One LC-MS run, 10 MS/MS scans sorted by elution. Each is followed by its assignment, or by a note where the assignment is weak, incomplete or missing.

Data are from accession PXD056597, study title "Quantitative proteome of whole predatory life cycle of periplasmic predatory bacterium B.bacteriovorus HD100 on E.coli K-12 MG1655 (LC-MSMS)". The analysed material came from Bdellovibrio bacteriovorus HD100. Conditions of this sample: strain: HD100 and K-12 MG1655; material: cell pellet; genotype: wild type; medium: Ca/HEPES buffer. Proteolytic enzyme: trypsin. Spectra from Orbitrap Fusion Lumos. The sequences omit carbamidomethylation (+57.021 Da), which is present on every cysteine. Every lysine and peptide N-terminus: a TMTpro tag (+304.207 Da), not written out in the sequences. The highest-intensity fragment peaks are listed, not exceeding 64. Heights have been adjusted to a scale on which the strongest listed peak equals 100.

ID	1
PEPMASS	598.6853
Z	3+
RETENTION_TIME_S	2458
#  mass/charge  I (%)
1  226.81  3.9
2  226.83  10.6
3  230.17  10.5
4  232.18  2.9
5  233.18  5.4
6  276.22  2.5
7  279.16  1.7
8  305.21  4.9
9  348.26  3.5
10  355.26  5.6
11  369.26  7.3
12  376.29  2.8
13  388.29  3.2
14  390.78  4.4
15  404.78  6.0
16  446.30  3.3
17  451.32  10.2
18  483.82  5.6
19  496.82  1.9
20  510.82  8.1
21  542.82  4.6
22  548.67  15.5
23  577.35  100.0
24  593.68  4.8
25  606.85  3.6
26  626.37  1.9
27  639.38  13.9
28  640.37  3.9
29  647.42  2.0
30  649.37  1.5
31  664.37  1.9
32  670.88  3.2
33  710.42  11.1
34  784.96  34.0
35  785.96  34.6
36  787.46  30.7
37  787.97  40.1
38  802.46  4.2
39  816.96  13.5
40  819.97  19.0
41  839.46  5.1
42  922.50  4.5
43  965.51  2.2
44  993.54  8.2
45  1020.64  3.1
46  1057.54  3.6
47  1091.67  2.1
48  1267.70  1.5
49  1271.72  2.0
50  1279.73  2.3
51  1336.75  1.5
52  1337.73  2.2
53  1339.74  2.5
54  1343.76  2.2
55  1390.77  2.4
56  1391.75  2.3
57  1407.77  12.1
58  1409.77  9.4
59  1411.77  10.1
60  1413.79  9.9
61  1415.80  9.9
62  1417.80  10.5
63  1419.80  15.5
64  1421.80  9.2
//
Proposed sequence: KAM(+15.99)EAGMK
Certainty: 0.90
Mods: oxidation on M3
Mass error: -1.1 ppm
Explained intensity: 33%
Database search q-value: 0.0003
Peak annotations: 305.21 is tag ion, 369.26 is b(1)^2, 404.78 is b(2)^2, 451.32 is y(1), 542.82 is b(4)^2, 577.35 is precursor-64^3, 606.85 is b(6)^2, 639.38 is y(3), 710.42 is y(4), 839.46 is y(5), 922.50 is y(6)-64, 993.54 is y(7)-64, 1020.64 is b(4)-64, 1057.54 is y(7), 1091.67 is b(5)-64, 1279.73 is b(7)-64

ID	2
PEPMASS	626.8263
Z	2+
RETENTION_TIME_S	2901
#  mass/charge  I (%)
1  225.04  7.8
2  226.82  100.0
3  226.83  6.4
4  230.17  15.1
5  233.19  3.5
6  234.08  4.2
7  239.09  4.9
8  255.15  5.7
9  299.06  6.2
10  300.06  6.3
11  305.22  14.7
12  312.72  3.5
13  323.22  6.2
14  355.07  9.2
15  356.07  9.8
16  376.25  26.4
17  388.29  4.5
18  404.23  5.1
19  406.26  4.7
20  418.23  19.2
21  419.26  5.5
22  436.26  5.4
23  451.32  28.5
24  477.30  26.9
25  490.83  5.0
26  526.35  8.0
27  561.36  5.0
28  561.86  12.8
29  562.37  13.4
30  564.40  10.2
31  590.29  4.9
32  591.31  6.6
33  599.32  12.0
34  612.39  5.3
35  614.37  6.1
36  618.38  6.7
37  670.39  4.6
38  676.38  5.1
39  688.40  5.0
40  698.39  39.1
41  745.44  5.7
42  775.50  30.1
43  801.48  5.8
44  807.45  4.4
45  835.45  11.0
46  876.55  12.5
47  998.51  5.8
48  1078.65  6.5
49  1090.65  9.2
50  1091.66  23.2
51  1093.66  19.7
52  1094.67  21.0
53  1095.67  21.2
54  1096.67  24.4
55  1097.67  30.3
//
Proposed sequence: MYVHYVH
Certainty: 0.90
Mods: only the fixed ones
Mass error: -1.2 ppm
Explained intensity: 17%
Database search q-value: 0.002
Peak annotations: 255.15 is y(2), 305.22 is tag ion, 418.23 is b(4)^2, 436.26 is b(1), 599.32 is b(2), 670.39 is a(3), 698.39 is b(3), 835.45 is b(4), 998.51 is b(5)

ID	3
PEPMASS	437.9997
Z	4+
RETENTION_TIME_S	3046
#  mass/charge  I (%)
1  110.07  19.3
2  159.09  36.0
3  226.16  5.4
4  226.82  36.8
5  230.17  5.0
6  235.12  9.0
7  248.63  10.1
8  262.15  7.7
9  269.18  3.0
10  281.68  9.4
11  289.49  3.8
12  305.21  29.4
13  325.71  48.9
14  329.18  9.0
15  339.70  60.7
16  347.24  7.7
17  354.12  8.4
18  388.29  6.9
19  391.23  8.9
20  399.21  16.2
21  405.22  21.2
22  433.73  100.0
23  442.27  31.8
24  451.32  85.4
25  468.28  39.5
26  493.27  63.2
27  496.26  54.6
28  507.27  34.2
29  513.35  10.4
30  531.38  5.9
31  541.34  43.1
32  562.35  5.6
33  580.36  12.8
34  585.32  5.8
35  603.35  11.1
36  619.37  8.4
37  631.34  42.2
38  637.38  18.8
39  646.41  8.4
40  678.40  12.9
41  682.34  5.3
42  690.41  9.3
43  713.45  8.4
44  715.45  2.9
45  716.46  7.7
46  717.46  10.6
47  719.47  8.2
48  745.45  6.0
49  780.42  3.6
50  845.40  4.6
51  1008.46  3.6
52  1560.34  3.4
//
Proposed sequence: HVHMGFVGEK
Certainty: 0.99
Mods: only the fixed ones
Mass error: +0.5 ppm
Explained intensity: 50%
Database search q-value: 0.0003
Peak annotations: 110.07 is imm. H, 226.16 is y(1)^2, 281.68 is y(2)-18^2, 289.49 is b(5)^3, 305.21 is tag ion, 339.70 is b(3)^2, 405.22 is b(4)^2, 433.73 is b(5)^2, 442.27 is b(1), 451.32 is y(1), 507.27 is b(6)^2, 513.35 is a(2), 541.34 is b(2), 562.35 is y(2)-18, 580.36 is y(2), 585.32 is b(8)^2, 619.37 is y(3)-18, 637.38 is y(3), 678.40 is b(3)
Probable co-eluting peptide: YYWPHSR, 3+, precursor 438.23. Ions: 262.15 is y(2), 399.21 is y(3), 496.26 is y(4), 631.34 is b(2), 682.34 is y(5), 845.40 is y(6)

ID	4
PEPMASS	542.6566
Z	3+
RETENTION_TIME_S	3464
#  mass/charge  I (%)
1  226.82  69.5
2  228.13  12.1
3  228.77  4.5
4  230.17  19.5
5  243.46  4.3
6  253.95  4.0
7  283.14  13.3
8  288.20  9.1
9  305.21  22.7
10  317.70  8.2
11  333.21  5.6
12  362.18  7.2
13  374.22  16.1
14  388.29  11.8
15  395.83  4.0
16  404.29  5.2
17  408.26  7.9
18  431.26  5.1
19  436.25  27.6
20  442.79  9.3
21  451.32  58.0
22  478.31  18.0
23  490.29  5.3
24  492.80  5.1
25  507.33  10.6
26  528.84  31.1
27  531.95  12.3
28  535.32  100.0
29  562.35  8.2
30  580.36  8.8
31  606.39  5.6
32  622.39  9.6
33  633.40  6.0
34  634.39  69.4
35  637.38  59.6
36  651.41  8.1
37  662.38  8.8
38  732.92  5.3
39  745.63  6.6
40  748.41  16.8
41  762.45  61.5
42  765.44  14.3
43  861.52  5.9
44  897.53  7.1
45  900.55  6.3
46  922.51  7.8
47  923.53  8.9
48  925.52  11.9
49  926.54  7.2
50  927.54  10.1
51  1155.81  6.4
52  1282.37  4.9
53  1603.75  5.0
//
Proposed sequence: MVVQVQGEK
Certainty: 0.99
Mods: only the fixed ones
Mass error: +0.7 ppm
Explained intensity: 58%
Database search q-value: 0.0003
Peak annotations: 228.13 is internal-VQ, 305.21 is tag ion, 374.22 is y(4)-18^2, 408.26 is a(1), 436.25 is b(1), 451.32 is y(1), 507.33 is a(2), 535.32 is b(2), 562.35 is y(2)-18, 580.36 is y(2), 606.39 is a(3), 634.39 is b(3), 637.38 is y(3), 748.41 is y(4)-17, 762.45 is b(4), 765.44 is y(4), 861.52 is b(5)

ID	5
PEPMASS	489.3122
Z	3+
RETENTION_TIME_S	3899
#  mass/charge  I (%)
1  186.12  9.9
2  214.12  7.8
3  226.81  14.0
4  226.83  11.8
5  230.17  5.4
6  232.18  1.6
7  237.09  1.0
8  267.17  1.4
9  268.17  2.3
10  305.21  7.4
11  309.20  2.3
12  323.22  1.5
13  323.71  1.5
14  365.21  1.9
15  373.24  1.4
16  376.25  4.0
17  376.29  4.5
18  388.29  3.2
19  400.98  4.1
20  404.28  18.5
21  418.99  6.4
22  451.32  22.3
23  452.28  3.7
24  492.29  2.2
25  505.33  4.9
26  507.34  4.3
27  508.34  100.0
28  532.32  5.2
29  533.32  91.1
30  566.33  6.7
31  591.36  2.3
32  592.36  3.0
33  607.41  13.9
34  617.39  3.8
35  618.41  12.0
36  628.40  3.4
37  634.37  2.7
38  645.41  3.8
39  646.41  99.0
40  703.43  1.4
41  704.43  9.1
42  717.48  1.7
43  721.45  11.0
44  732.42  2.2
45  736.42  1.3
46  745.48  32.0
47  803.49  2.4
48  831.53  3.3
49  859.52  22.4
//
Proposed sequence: VEIVNVGK
Certainty: 0.65
Competing matches: VELVNVGK (0.35)
I/L variants: identical fragment masses.
Peak annotations for the leading candidate: 186.12 is internal-VN-28, 214.12 is internal-VN, 305.21 is tag ion, 376.29 is a(1), 404.28 is b(1), 451.32 is y(1), 505.33 is a(2), 508.34 is y(2), 533.32 is b(2), 607.41 is y(3), 618.41 is a(3), 628.40 is b(3)-18, 646.41 is b(3), 704.43 is y(4)-17, 717.48 is a(4), 721.45 is y(4), 745.48 is b(4), 803.49 is y(5)-17, 831.53 is a(5), 859.52 is b(5)

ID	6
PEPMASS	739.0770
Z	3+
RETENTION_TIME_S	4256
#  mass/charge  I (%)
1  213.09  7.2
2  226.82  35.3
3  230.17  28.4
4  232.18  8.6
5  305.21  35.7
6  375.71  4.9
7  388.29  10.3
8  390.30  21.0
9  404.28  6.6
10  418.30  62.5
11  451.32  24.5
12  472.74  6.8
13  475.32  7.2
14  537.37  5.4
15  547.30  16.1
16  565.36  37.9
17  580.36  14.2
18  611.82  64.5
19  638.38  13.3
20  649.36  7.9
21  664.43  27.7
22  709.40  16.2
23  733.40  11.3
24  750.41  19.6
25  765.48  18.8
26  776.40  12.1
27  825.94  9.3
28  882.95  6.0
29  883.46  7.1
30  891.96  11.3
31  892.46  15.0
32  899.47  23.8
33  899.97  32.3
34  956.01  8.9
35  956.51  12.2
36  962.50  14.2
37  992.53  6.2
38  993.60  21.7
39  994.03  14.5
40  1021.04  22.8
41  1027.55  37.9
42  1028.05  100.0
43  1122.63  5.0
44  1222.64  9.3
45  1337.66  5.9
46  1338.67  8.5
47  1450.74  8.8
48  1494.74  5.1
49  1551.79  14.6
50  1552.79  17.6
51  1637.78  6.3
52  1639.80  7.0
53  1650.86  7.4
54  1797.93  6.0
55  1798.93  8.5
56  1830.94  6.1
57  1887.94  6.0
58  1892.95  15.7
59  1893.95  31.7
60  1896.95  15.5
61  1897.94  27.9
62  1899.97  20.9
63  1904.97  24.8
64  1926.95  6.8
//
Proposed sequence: LFVTLDENNREEK
Certainty: 0.99
Mods: only the fixed ones
Mass error: -2.2 ppm
Explained intensity: 49%
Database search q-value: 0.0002
Peak annotations: 305.21 is tag ion, 390.30 is a(1), 418.30 is b(1), 451.32 is y(1), 537.37 is a(2), 547.30 is y(6)^2, 565.36 is b(2), 580.36 is y(2), 611.82 is y(7)^2, 664.43 is b(3), 709.40 is y(3), 733.40 is precursor-17^3, 765.48 is b(4), 776.40 is y(10)^2, 825.94 is y(11)^2, 882.95 is b(12)^2, 883.46 is b(12)^2 iso1, 899.47 is y(12)^2, 899.97 is y(12)^2 iso1, 993.60 is b(6), 1122.63 is b(7), 1222.64 is y(7), 1337.66 is y(8), 1338.67 is y(8) iso1, 1450.74 is y(9), 1551.79 is y(10), 1552.79 is y(10) iso1, 1650.86 is y(11), 1797.93 is y(12), 1798.93 is y(12) iso1

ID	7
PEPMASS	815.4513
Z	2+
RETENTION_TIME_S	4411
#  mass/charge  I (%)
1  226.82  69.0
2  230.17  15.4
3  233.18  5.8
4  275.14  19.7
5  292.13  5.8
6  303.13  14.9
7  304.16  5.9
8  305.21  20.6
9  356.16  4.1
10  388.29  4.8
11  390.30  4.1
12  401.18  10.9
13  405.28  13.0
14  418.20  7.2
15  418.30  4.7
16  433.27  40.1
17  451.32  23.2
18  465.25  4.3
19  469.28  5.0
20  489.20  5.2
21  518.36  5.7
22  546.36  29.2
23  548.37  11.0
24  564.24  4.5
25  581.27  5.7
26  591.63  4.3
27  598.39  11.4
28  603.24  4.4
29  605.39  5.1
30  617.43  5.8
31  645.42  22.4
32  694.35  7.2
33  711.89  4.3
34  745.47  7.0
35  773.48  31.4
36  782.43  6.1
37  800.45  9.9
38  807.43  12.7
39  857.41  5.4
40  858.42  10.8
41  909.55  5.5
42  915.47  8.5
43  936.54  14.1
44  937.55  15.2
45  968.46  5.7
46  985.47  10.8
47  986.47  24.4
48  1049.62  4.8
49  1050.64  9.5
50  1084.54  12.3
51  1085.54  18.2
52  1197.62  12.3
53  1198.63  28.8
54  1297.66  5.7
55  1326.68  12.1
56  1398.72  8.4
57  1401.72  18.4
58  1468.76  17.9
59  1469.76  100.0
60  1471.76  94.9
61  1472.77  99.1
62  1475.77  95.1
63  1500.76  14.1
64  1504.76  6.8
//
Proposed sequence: QLVQYLYNER
Certainty: 0.99
Mods: only the fixed ones
Mass error: +2.1 ppm
Explained intensity: 25%
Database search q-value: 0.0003
Peak annotations: 304.16 is y(2), 305.21 is tag ion, 401.18 is y(3)-17, 405.28 is a(1), 418.20 is y(3), 433.27 is b(1), 518.36 is a(2), 546.36 is b(2), 564.24 is y(4)-17, 581.27 is y(4), 617.43 is a(3), 645.42 is b(3), 694.35 is y(5), 773.48 is b(4), 857.41 is y(6), 936.54 is b(5), 937.55 is b(5) iso1, 985.47 is y(7), 1049.62 is b(6), 1084.54 is y(8), 1197.62 is y(9)

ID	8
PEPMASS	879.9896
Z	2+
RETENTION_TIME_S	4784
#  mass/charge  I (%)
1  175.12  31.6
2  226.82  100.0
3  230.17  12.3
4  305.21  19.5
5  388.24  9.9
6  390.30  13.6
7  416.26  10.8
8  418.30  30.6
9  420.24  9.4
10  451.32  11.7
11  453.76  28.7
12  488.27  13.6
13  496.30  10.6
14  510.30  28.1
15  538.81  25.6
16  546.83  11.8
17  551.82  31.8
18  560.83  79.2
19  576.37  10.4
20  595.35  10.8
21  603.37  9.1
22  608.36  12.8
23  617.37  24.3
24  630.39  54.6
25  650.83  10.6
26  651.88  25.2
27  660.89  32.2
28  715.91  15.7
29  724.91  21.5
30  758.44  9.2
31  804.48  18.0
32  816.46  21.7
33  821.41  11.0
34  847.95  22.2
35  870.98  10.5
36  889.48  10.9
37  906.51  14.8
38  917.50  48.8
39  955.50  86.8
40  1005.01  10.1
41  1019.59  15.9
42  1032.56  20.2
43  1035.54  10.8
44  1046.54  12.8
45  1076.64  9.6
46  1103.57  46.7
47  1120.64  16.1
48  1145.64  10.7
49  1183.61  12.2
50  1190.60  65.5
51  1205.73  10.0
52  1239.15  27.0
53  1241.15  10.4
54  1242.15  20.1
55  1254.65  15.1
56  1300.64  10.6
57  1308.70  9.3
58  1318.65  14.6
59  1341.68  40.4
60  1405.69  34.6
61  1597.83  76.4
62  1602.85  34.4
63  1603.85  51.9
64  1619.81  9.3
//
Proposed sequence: LSALDNGGIYLYR
Certainty: 0.99
Mods: only the fixed ones
Mass error: +0.6 ppm
Explained intensity: 21%
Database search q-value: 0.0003
Peak annotations: 175.12 is y(1), 305.21 is tag ion, 390.30 is a(1), 418.30 is b(1), 576.37 is b(3), 804.48 is b(5), 870.98 is precursor-18^2, 955.50 is y(8), 1032.56 is b(8), 1145.64 is b(9), 1183.61 is y(10), 1254.65 is y(11), 1308.70 is b(10), 1341.68 is y(12)

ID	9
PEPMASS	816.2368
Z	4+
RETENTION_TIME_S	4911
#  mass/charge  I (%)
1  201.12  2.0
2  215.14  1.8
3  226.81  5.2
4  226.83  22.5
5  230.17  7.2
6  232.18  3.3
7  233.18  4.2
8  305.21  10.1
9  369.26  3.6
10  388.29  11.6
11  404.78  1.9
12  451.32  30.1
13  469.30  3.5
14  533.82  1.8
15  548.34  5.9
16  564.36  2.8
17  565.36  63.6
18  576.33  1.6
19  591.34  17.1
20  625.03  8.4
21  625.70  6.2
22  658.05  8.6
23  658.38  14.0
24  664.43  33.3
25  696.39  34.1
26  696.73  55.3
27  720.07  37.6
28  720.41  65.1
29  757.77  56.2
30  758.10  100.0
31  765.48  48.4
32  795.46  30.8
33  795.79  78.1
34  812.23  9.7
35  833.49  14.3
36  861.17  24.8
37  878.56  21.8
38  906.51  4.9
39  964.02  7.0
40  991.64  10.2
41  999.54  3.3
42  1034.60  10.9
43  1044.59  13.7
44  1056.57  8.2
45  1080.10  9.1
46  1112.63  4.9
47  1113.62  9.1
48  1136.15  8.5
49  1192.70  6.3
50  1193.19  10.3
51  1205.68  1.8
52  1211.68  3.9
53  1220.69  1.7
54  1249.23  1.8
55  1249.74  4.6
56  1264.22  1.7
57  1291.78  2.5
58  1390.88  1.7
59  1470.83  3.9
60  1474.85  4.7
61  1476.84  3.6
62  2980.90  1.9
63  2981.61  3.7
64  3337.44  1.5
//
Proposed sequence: KAEEDQMKVDALLLTVNK
Certainty: 0.99
Mods: only the fixed ones
Mass error: +0.6 ppm
Explained intensity: 77%
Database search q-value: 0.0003
Peak annotations: 201.12 is internal-TV, 215.14 is internal-LT, 305.21 is tag ion, 369.26 is b(1)^2, 404.78 is b(2)^2, 451.32 is y(1), 469.30 is b(3)^2, 533.82 is b(4)^2, 548.34 is y(2)-17, 565.36 is y(2), 591.34 is b(5)^2, 625.03 is b(8)^3, 658.05 is b(9)^3, 658.38 is b(9)^3 iso1, 664.43 is y(3), 696.39 is b(10)^3, 696.73 is b(10)^3 iso1, 720.07 is b(11)^3, 720.41 is b(11)^3 iso1, 757.77 is b(12)^3, 758.10 is b(12)^3 iso1, 765.48 is y(4), 795.46 is b(13)^3, 795.79 is b(13)^3 iso1, 878.56 is y(5), 991.64 is y(6), 1136.15 is b(12)^2, 1192.70 is b(13)^2, 1249.23 is b(14)^2, 1249.74 is b(14)^2 iso1

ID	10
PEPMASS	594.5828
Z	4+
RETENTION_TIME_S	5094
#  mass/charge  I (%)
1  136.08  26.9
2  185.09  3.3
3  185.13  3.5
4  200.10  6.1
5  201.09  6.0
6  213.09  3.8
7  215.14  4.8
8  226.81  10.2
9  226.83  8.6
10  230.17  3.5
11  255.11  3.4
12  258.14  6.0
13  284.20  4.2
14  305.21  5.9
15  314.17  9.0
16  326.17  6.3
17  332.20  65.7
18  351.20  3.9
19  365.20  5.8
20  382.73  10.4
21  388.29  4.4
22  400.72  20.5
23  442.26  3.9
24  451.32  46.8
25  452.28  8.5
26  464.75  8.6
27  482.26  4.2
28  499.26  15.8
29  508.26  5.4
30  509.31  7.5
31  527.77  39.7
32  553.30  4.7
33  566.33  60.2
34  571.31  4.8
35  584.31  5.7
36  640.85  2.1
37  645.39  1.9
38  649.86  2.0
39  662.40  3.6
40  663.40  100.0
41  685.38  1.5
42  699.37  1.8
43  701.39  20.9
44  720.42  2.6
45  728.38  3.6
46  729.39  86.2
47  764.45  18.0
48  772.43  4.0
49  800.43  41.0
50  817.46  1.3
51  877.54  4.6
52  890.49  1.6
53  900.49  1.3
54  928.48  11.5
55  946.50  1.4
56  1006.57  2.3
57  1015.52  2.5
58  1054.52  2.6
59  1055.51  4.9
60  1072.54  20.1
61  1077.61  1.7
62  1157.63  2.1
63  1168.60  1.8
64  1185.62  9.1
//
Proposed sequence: FGGYAQSGLLAEITPDK
Certainty: 0.99
Mods: only the fixed ones
Mass error: -0.4 ppm
Explained intensity: 77%
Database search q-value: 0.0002
Peak annotations: 136.08 is imm. Y, 185.09 is internal-PD-28, 185.13 is internal-LA, 200.10 is internal-AQ, 201.09 is internal-AE, 213.09 is internal-PD, 215.14 is internal-IT, 258.14 is internal-SGL, 284.20 is internal-GLL, 305.21 is tag ion, 314.17 is internal-LAE, 332.20 is y(3)^2, 382.73 is y(4)^2, 451.32 is y(1), 452.28 is b(1), 509.31 is b(2), 566.33 is b(3), 645.39 is y(3)-18, 663.40 is y(3), 701.39 is a(4), 729.39 is b(4), 764.45 is y(4), 772.43 is a(5), 800.43 is b(5), 877.54 is y(5), 900.49 is a(6), 928.48 is b(6), 1006.57 is y(6), 1015.52 is b(7), 1054.52 is b(8)-18, 1055.51 is b(8)-17, 1072.54 is b(8), 1077.61 is y(7), 1157.63 is a(9), 1168.60 is b(9)-17, 1185.62 is b(9)